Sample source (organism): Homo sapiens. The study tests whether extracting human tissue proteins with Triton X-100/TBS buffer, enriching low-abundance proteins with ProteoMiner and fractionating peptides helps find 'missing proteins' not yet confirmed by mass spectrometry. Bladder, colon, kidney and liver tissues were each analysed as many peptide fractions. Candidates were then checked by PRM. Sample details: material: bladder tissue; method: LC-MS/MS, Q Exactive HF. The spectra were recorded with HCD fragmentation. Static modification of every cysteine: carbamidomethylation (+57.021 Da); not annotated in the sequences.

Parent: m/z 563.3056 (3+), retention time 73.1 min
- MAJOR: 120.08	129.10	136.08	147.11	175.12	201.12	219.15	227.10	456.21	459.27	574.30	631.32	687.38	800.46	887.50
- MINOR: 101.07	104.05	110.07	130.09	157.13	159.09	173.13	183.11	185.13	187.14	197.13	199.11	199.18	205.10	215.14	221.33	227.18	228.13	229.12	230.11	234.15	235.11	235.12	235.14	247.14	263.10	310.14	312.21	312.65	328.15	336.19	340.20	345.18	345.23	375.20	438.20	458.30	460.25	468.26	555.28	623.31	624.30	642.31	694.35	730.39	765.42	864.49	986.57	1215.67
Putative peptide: FVPETQVSLLDNGLR
Posterior probability: 99%
Also possible: none
Modified residues: none | Monoisotopic mass: 1686.8941 Da | Intensity explained: 56% | Protein's organism: Homo sapiens | Residues whose order the peaks leave open: F1-V2, P3-E4, T5-Q6, L10-D11, G13-L14
Fragment assignments:
101.07: imm Q
120.08: imm F
173.13: int. SL-CO
175.12: y1
183.11: int. SL-H2O
197.13: int. VP
199.11: int. PE-CO
199.18: int. LL-CO
201.12: int. SL
219.15: a2
227.10: int. PE
227.18: int. LL
228.13: int. QV
229.12: int. LD
230.11: int. TQ
247.14: b2
310.14: int. PET-H2O
328.15: int. PET
345.23: y3
456.21: int. PETQ
459.27: y4
555.28: int. PETQV
642.31: int. PETQVS
687.38: y6
800.46: y7
887.50: y8
986.57: y9
1215.67: y11